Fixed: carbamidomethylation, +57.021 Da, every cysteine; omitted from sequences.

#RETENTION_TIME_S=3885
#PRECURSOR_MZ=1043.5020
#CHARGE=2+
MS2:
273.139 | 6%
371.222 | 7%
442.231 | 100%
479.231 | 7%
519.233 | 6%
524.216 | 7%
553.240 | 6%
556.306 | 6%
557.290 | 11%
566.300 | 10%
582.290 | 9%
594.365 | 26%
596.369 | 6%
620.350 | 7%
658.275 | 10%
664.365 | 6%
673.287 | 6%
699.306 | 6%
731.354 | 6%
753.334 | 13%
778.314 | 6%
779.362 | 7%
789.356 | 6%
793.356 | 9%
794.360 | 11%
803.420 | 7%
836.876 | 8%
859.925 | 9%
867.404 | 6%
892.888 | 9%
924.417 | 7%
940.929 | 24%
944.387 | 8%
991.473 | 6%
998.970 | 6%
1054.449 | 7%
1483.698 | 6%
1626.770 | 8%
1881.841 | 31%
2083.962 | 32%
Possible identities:
  LLGNPVSPSGAEGGGPSGPSAMF	0.60
Measured neutral mass: 2084.989 Da
Peak annotations: 594.37 b6+, 793.36 y8+, 664.37 b7-NH3+

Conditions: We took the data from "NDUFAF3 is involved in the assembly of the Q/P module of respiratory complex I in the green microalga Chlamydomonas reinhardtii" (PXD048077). Taxon: Chlamydomonas reinhardtii. Conditions of this sample: material: purified mitochondria; extract: immunoprecipitation eluate. Protein digestion was performed with trypsin. These spectra were measured on Q Exactive.